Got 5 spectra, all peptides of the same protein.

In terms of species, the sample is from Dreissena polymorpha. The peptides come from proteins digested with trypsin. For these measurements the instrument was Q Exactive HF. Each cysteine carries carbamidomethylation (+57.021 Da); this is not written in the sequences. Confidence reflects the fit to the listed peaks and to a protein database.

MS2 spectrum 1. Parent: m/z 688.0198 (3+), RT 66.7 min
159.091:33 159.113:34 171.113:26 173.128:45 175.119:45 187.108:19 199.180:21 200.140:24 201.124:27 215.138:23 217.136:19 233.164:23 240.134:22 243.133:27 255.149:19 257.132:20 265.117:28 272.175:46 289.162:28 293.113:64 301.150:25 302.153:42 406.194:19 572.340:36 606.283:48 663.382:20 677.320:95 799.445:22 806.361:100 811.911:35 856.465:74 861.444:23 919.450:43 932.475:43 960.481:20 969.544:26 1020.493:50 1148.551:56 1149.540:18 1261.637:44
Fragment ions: 175.119 y1; 289.162 y2; 606.283 y5; 677.320 y6; 806.361 y7; 919.450 y8; 1020.493 y9; 1148.551 y10; 1261.637 y11; 171.113 b2; 302.153 b3; 215.138 internal-TL; 243.133 internal-LE
Possible identities: {"IGMLEEKLQTLEASTENR": "confident"}

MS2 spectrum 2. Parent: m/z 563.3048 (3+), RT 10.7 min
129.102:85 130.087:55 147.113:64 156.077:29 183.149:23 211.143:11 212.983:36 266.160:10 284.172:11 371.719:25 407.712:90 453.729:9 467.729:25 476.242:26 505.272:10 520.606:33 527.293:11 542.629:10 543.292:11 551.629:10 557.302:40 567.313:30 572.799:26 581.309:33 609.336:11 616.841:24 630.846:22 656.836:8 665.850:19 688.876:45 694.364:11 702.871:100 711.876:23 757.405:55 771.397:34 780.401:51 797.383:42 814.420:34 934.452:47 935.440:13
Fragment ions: 147.113 y1; 284.172 y2; 527.293 y5; 543.292 b5; 814.420 b7; 407.712 b7++; 476.242 b8++; 581.309 b10++; 630.846 b11++; 702.871 b13++; 771.397 b14++; 129.102 y1-H2O; 130.087 y1-NH3; 266.160 y2-H2O; 797.383 b7-NH3; 934.452 b8-NH3; 467.729 b8-NH3++; 572.799 b10-NH3++; 665.850 b12-NH3++; 694.364 b13-NH3++; 557.302 p-H2O+++; 183.149 internal-PL-CO; 211.143 internal-PL
Possible identities: {"TGRVERDHPLVSGHK": "confident"}

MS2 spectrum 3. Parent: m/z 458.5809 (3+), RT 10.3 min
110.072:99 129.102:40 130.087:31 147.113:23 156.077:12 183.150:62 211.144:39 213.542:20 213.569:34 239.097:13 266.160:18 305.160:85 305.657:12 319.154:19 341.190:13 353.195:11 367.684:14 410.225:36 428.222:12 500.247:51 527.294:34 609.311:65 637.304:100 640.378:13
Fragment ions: 147.113 y1; 341.190 y3; 428.222 y4; 527.294 y5; 640.378 y6; 500.247 b4; 637.304 b5; 319.154 b5++; 367.684 b6++; 129.102 y1-H2O; 130.087 y1-NH3; 266.160 y2-H2O; 609.311 a5; 183.150 internal-PL-CO; 211.144 internal-PL; 110.072 immonium H
Possible identities: {"VERDHPLVSGHK": "confident"}

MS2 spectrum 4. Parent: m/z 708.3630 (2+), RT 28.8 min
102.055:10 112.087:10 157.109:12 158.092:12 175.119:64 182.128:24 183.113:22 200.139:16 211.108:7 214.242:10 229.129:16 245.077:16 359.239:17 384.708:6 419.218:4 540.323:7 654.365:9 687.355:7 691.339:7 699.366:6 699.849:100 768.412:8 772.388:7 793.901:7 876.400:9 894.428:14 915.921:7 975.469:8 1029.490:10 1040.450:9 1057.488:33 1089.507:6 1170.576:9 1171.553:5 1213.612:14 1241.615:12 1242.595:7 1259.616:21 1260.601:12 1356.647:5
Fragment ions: 175.119 y1; 359.239 y3; 876.400 y7; 975.469 y8; 1089.507 y9; 1259.616 y11; 540.323 b5; 654.365 b6; 768.412 b7; 384.708 b7++; 1057.488 b9; 1170.576 b10; 1241.615 b11; 157.109 y1-H2O; 158.092 y1-NH3; 229.129 y2-NH3; 1242.595 y11-NH3; 1040.450 b9-NH3; 1029.490 a9; 1213.612 a11; 699.366 p-H2O++; 699.849 p-NH3++; 102.055 immonium E; 112.087 immonium R-NH3
Possible identities: {"RGLNVNNCEIAR": "confident"}

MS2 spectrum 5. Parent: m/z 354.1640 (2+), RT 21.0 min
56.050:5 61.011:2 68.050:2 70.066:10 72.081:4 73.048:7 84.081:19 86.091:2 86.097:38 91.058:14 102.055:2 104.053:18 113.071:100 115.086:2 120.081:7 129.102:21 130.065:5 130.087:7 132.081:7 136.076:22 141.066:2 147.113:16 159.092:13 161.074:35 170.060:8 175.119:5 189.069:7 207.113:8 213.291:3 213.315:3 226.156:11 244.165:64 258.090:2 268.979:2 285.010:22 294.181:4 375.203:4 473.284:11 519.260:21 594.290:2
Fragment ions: 147.113 y1; 244.165 y2; 375.203 y3; 519.260 y5; 189.069 b2; 129.102 y1-H2O; 130.087 y1-NH3; 226.156 y2-H2O; 161.074 a2; 70.066 immonium P; 84.081 immonium K-NH3; 104.053 immonium M
Possible identities: {"GMGSMPK": "confident"}

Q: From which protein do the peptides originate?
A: Coronin (DPMN_178952, A0A9D4EDQ1).

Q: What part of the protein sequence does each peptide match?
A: TGRVERDHPLVSGHK (66-80), VERDHPLVSGHK (69-80), GMGSMPK (315-321), RGLNVNNCEIAR (322-333), IGMLEEKLQTLEASTENR (526-543).

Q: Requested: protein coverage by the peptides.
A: Coverage: 52 of 561 residues, 9%.